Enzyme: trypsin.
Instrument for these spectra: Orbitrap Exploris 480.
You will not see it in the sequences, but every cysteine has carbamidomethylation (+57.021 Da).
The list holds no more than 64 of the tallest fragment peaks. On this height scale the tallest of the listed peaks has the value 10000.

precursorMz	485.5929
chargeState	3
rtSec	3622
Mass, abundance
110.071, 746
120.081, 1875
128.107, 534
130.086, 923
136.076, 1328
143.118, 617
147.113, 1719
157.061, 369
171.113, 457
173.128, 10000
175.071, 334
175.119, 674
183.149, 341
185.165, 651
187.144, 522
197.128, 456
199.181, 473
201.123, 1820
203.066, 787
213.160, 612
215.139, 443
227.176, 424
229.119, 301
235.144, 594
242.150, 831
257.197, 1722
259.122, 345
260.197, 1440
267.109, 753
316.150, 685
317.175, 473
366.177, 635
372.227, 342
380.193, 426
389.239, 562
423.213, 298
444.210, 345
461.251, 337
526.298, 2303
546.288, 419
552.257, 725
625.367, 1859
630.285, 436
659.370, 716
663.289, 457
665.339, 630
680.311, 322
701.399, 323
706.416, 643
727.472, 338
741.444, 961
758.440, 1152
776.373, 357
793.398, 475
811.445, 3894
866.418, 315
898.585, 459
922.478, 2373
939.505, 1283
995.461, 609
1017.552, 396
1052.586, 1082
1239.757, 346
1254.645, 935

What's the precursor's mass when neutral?
The m/z less the proton mass (1.00728), all multiplied by 3, is 1453.757 Da.

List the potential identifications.
SISDLQWVHEIK - 0.99

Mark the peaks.
147.11 → y1
260.20 → y2
389.24 → y3
526.30 → y4
625.37 → y5
811.45 → y6
939.51 → y7
1052.59 → y8
1254.65 → y10
201.12 → b2
130.09 → y1-17
922.48 → y7-17
461.25 → y7-18(2+)
173.13 → a2
175.07 → int. SD-28
203.07 → int. SD
229.12 → int. DL
242.15 → int. LQ
267.11 → int. HE
316.15 → int. ISD
366.18 → int. VHE
380.19 → int. HEI
423.21 → int. WVH
444.21 → int. SDLQ
552.26 → int. WVHE
110.07 → imm H

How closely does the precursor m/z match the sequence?
The error is +0.2 ppm relative to the theoretical m/z of 485.5928.